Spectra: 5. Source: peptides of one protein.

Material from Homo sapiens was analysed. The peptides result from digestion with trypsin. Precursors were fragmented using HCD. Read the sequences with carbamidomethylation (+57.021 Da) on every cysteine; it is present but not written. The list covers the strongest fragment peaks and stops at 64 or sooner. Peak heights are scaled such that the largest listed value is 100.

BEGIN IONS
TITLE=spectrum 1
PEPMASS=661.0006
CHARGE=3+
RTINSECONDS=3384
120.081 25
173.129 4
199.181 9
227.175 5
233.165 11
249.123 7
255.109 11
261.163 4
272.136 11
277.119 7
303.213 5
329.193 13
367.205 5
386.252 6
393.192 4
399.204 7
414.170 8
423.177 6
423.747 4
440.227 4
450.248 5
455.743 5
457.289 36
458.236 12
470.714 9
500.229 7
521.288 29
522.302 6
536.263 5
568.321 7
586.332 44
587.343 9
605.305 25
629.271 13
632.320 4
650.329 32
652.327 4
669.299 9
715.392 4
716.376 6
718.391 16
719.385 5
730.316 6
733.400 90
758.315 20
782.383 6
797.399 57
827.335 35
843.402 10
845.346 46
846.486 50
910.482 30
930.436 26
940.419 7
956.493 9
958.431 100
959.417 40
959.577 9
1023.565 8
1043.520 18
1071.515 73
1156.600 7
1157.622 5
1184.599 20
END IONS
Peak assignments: 303.213 (y2 +RK), 450.248 (y3 +M[Oxidation]), 521.288 (y4 +A), 650.329 (y5 +E), 797.399 (y6 +F), 399.204 (y6++), 910.482 (y7 +L), 455.743 (y7++), 1023.565 (y8 +L), 272.136 (b2 +DR), 500.229 (b4 +PM), 629.271 (b5 +E), 758.315 (b6 +E), 845.346 (b7 +S), 423.177 (b7++), 958.431 (b8 +L), 1071.515 (b9 +L), 536.263 (b9++), 1184.599 (b10 +L), 386.252 (y3-CH4SO), 457.289 (y4-CH4SO), 586.332 (y5-CH4SO), 632.320 (y5-H2O), 733.400 (y6-CH4SO), 367.205 (y6-CH4SO++), 846.486 (y7-CH4SO), 423.747 (y7-CH4SO++), 255.109 (b2-NH3), 827.335 (b7-H2O), 414.170 (b7-H2O++), 940.419 (b8-H2O), 470.714 (b8-H2O++), 730.316 (a6), 930.436 (a8), 1043.520 (a9), 1156.600 (a10), 199.181 (internal-LL-CO), 227.175 (internal-LL), 249.123 (internal-FE-CO), 277.119 (internal-FE), 120.081 (immonium F)
Candidates:
  DRPMEESLLLFEAM[Oxidation]RK (prob. 99%)

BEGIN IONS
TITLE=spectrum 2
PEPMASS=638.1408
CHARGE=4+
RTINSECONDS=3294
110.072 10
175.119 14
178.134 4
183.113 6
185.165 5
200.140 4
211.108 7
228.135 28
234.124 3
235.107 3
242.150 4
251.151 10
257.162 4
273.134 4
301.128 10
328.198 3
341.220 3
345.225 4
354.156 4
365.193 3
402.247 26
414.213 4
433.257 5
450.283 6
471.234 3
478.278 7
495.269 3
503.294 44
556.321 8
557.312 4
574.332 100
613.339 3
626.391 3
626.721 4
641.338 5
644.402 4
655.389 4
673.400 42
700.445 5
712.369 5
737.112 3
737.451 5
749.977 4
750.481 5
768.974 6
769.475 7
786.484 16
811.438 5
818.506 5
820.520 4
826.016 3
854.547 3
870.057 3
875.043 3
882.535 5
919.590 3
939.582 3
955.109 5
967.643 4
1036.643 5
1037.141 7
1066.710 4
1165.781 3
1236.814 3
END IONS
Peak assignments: 175.119 (y1 +R), 345.225 (y3 +AV), 402.247 (y4 +G), 503.294 (y5 +T), 574.332 (y6 +A), 673.400 (y7 +V), 786.484 (y8 +L), 820.520 (y15++), 870.057 (y16++ +V), 919.590 (y17++ +V), 955.109 (y18++ +A), 1036.643 (y19++ +Y), 737.112 (y20+++ +H), 228.135 (b2 +LN), 341.220 (b3 +L), 478.278 (b4 +H), 641.338 (b5 +Y), 818.506 (b14++), 882.535 (b15++ +Q), 626.391 (b16+++ +L), 257.162 (y2-NH3), 328.198 (y3-NH3), 556.321 (y6-H2O), 655.389 (y7-H2O), 211.108 (b2-NH3), 200.140 (a2), 450.283 (a4), 235.107 (internal-YA), 242.150 (internal-LQ), 251.151 (internal-LH), 273.134 (internal-HY-CO), 301.128 (internal-HY), 365.193 (internal-NLH), 414.213 (internal-LHY), 471.234 (internal-HYAV), 110.072 (immonium H), 626.721 (b16+++ M+1), 737.451 (y20+++ M+1), 1037.141 (y19++ M+1)
Candidates:
  LNLHYAVVSKRKILQLVATGAVR (prob. 99%)

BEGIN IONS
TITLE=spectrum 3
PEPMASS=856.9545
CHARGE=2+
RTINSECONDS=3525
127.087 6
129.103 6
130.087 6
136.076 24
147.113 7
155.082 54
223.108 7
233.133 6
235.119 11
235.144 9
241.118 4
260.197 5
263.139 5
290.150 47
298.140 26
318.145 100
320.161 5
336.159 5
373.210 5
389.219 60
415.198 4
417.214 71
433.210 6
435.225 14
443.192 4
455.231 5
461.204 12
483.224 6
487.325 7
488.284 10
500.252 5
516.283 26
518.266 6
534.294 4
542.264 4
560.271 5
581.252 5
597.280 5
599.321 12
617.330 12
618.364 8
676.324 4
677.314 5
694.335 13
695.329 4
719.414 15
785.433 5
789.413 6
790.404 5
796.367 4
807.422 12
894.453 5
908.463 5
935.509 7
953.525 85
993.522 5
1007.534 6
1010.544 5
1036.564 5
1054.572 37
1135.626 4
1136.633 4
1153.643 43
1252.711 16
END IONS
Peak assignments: 147.113 (y1 +K), 260.197 (y2 +L), 487.325 (y4 +NL), 618.364 (y5 +M), 719.414 (y6 +T), 953.525 (y8 +PH), 1054.572 (y9 +T), 1153.643 (y10 +V), 1252.711 (y11 +V), 785.433 (y14++ +PGY), 241.118 (b2 +[Acetyl]-TP), 298.140 (b3 +G), 461.204 (b4 +Y), 560.271 (b5 +V), 129.103 (y1-H2O), 130.087 (y1-NH3), 935.509 (y8-H2O), 1036.564 (y9-H2O), 1135.626 (y10-H2O), 223.108 (b2-H2O), 443.192 (b4-H2O), 542.264 (b5-H2O), 433.210 (a4), 318.145 (internal-PGY), 320.161 (internal-GYV), 417.214 (internal-PGYV), 516.283 (internal-PGYVV), 581.252 (internal-PHTMN), 617.330 (internal-PGYVVT), 694.335 (internal-PHTMNL), 136.076 (immonium Y), 1136.633 (y10-H2O M+1)
Candidates:
  [Acetyl]-TPGYVVTPHTMNLLK (prob. 99%)

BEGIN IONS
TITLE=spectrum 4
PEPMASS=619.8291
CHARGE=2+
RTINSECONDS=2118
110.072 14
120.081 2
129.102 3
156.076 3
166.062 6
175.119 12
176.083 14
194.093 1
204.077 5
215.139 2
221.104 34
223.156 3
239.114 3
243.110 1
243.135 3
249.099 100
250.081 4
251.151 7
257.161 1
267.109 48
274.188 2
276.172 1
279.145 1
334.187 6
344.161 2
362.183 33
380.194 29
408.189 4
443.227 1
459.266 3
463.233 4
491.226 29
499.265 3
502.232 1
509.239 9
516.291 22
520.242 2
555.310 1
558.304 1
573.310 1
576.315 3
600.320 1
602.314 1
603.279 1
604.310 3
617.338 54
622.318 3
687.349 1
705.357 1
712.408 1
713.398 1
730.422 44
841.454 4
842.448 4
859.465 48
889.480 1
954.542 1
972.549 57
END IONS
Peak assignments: 175.119 (y1 +R), 274.188 (y2 +V), 459.266 (y4 +GQ), 516.291 (y5 +G), 617.338 (y6 +T), 730.422 (y7 +I), 859.465 (y8 +E), 972.549 (y9 +L), 555.310 (y10++ +H), 267.109 (b2 +Q[Deamidated]H), 380.194 (b3 +L), 509.239 (b4 +E), 622.318 (b5 +I), 257.161 (y2-NH3), 499.265 (y5-NH3), 712.408 (y7-H2O), 713.398 (y7-NH3), 841.454 (y8-H2O), 954.542 (y9-H2O), 249.099 (b2-H2O), 250.081 (b2-NH3), 491.226 (b4-H2O), 604.310 (b5-H2O), 705.357 (b6-H2O), 239.114 (a2), 215.139 (internal-IT), 223.156 (internal-HL-CO), 243.110 (internal-GGQ), 243.135 (internal-LE), 251.151 (internal-HL), 110.072 (immonium H)
Candidates:
  Q[Deamidated]HLEITGGQVR (prob. 99%)

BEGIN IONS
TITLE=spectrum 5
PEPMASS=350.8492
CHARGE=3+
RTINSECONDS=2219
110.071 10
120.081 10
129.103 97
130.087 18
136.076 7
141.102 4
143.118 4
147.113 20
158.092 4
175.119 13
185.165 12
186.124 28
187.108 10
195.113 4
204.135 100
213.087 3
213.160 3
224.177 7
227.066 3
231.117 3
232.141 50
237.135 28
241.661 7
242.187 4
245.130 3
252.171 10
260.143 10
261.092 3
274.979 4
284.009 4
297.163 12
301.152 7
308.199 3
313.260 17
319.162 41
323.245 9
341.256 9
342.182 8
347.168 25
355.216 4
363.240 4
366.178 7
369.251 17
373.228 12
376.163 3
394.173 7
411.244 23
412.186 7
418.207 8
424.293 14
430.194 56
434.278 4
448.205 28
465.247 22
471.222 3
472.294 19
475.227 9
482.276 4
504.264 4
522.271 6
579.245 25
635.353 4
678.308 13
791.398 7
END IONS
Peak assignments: 147.113 (y1 +K), 204.135 (y2 +G), 319.162 (y3 +D), 448.205 (y4 +E), 579.245 (y5 +M), 678.308 (y6 +V), 791.398 (y7 +L), 260.143 (b2 +MK), 373.228 (b3 +L), 472.294 (b4 +V), 129.103 (y1-H2O), 130.087 (y1-NH3), 186.124 (y2-H2O), 187.108 (y2-NH3), 301.152 (y3-H2O), 430.194 (y4-H2O), 355.216 (b3-H2O), 185.165 (internal-LV-CO), 213.160 (internal-LV), 231.117 (internal-VM), 242.187 (internal-KL), 261.092 (internal-ME), 341.256 (internal-KLV)
Candidates:
  MKLVMEDGK (prob. 99%)

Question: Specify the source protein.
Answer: Glutamine--tRNA ligase (QARS1, P47897).

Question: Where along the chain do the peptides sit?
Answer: TPGYVVTPHTMNLLK (240-254), QHLEITGGQVR (255-265), DRPMEESLLLFEAMRK (377-392), MKLVMEDGK (404-412), LNLHYAVVSKRKILQLVATGAVR (487-509).

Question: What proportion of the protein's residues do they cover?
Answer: The covered part amounts to 74 of 775 residues (10%).